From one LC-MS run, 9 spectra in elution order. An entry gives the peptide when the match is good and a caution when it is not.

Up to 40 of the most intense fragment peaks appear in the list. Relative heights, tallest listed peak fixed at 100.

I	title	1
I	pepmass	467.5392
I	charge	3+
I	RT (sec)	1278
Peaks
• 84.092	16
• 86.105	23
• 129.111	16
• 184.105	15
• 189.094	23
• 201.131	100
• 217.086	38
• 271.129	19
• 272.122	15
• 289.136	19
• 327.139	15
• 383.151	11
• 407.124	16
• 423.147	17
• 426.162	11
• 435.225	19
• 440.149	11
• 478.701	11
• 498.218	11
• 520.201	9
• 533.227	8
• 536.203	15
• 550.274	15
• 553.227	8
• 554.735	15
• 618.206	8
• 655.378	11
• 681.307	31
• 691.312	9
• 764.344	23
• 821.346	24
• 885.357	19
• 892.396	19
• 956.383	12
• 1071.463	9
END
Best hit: DLTDAGM[+15.9949]MDC[+57.0215]KK, medium; else DLTDAGMM[+15.9949]DC[+57.0215]KK, very low
These differ only in where the modification sits.
Source protein: Elongation factor Ts (tsf, P55975); Neutral mass: 1399.596 Da
Assigned peaks, taking the likeliest candidate: 550.274: y4, 681.307: y5, 885.357: y7, 956.383: y8, 478.701: y8++, 533.227: y4-NH3, 892.396: y8-CH4SO, 498.218: b5-H2O

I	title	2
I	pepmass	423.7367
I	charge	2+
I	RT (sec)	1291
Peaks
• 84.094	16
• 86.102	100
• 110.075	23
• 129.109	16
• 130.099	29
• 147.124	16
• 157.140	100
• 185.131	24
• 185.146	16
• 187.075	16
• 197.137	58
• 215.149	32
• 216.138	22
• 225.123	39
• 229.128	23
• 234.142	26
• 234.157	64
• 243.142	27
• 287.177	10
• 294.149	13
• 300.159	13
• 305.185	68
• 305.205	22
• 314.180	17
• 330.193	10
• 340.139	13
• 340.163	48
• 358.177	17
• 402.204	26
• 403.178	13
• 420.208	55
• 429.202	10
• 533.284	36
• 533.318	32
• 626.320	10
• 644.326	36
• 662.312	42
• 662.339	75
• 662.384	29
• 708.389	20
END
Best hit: ALEIDASK, high
Calculated monoisotopic mass: 845.4494 Da; Share of listed intensity explained: 32%; Bond coverage: 5 of 7; Neutral mass: 845.459 Da
Assigned peaks: 234.142: y2, 305.185: y3, 420.208: y4, 533.284: y5, 662.339: y6, 185.131: b2, 216.138: y2-H2O, 287.177: y3-H2O, 402.204: y4-H2O, 403.178: y4-NH3, 644.326: y6-H2O, 429.202: EIDA internal

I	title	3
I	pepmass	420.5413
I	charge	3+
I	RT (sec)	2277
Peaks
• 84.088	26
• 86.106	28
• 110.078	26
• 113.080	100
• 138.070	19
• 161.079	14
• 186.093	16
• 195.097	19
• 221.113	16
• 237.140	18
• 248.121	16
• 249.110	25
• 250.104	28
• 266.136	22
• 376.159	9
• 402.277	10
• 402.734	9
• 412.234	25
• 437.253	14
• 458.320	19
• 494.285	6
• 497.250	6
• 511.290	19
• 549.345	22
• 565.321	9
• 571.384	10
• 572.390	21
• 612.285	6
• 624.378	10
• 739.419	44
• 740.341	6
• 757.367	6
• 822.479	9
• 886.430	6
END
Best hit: GMGGAM[+15.9949]DLVHGAK, medium; else GM[+15.9949]GGAMDLVHGAK, very low
These differ only in where the modification sits.
Source protein: Succinyl-CoA:3-ketoacid coenzyme A transferase subunit B (scoB, P56007); Neutral mass: 1258.602 Da
Assigned peaks, taking the likeliest candidate: 412.234: y4, 511.290: y5, 624.378: y6, 739.419: y7, 886.430: y8

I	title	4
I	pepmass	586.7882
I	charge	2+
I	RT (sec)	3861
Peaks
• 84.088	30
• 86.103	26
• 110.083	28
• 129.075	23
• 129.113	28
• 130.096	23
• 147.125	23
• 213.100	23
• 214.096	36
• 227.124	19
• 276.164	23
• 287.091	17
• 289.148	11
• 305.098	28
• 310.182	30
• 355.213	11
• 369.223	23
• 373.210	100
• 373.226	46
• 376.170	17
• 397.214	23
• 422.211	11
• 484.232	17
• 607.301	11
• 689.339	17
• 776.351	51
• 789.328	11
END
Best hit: [-17.0265]-QTAISC[+57.0215]GVPEK, fairly high
Calculated monoisotopic mass: 1171.5543 Da; Share of listed intensity explained: 29%; Bond coverage: 3 of 10; Source protein: Ribonuclease J (rnj, P56185); Neutral mass: 1171.562 Da
Assigned peaks: 373.210: y3, 689.339: y6, 776.351: y7, 397.214: b4, 484.232: b5

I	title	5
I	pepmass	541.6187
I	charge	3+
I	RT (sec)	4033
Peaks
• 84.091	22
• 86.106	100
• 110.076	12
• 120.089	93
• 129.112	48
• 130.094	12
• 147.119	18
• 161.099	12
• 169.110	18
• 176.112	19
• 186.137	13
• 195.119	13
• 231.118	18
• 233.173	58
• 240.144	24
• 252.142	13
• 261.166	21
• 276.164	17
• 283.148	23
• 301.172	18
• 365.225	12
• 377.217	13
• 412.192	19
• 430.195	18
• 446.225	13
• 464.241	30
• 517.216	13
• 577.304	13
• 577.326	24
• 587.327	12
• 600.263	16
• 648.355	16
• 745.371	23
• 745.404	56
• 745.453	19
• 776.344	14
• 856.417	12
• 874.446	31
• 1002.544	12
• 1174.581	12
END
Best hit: IEALDEIFKDSNTK, low; else LFIEEC[+57.0215]DTLLELK, very low
Different peptides fit this precursor.
Neutral mass: 1621.834 Da
Assigned peaks, taking the likeliest candidate: 1174.581: b10

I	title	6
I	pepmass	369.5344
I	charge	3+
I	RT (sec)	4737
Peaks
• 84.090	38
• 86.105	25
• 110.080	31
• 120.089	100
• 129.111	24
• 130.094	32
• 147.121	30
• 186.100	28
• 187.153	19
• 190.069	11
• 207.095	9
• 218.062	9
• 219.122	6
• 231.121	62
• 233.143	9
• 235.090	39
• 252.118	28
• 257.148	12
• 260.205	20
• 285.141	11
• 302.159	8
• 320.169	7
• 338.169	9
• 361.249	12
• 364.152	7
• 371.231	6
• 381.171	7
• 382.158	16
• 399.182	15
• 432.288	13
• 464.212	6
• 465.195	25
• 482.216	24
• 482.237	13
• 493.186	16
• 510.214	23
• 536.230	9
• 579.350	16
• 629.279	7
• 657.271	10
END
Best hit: EFNHFATLK, fairly high
Calculated monoisotopic mass: 1105.5556 Da; Share of listed intensity explained: 9%; Bond coverage: 3 of 8; Source protein: Large ribosomal subunit protein uL3 (rplC, P56031); Neutral mass: 1105.581 Da
Assigned peaks: 361.249: y3, 432.288: y4, 579.350: y5, 510.214: b4-H2O, 657.271: b5-H2O

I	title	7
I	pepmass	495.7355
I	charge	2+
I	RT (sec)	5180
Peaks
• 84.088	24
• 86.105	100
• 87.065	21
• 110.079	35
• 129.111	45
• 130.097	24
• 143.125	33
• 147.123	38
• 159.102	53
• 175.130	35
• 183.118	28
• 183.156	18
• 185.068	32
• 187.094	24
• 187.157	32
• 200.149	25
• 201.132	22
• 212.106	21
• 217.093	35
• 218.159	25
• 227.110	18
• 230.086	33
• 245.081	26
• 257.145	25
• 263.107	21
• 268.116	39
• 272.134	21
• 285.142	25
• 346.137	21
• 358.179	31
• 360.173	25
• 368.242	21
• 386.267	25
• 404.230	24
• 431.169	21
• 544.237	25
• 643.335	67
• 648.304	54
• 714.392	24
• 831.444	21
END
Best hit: NDIDEWAK, fairly high
Calculated monoisotopic mass: 989.4454 Da; Share of listed intensity explained: 6%; Bond coverage: 2 of 7; Neutral mass: 989.456 Da
Assigned peaks: 404.230: y3, 648.304: y5

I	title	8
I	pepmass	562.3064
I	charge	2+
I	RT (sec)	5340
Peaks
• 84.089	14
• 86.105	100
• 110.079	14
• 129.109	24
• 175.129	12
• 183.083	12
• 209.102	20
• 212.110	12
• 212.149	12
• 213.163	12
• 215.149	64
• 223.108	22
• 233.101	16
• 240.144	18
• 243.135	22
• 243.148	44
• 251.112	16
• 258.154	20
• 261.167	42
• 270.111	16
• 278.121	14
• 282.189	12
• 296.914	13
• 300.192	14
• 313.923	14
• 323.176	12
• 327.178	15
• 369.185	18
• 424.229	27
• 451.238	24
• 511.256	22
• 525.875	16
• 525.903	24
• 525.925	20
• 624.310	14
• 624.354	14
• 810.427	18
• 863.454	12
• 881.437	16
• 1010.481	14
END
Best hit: IEASVLSYNK, fairly high
Calculated monoisotopic mass: 1122.5921 Da; Share of listed intensity explained: 14%; Bond coverage: 4 of 9; Source protein: D-alanine--D-alanine ligase (ddl, P56191); Neutral mass: 1122.598 Da
Assigned peaks: 511.256: y4, 810.427: y7, 243.135: b2, 863.454: b8, 243.148: y2-H2O

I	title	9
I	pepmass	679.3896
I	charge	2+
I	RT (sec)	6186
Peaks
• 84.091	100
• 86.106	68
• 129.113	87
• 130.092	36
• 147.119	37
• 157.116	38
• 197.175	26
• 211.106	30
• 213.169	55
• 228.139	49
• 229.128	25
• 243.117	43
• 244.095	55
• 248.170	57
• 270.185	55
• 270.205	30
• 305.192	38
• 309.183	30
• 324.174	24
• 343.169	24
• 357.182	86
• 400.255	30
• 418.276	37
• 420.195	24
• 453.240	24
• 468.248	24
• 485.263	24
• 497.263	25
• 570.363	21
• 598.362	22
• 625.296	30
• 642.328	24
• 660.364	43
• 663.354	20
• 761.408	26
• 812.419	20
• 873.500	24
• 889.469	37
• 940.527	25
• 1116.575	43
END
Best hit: KLNEIVQDIGTK, fairly high
Calculated monoisotopic mass: 1356.7613 Da; Share of listed intensity explained: 13%; Bond coverage: 4 of 11; Neutral mass: 1356.765 Da
Assigned peaks: 873.500: y8, 1116.575: y10, 485.263: b4, 598.362: b5, 940.527: b8, 400.255: y4-H2O, 468.248: b4-NH3

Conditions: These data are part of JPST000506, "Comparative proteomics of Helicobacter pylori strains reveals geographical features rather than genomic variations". Recorded for this sample: organism: Helicobacter pylori. The proteins had been digested by trypsin.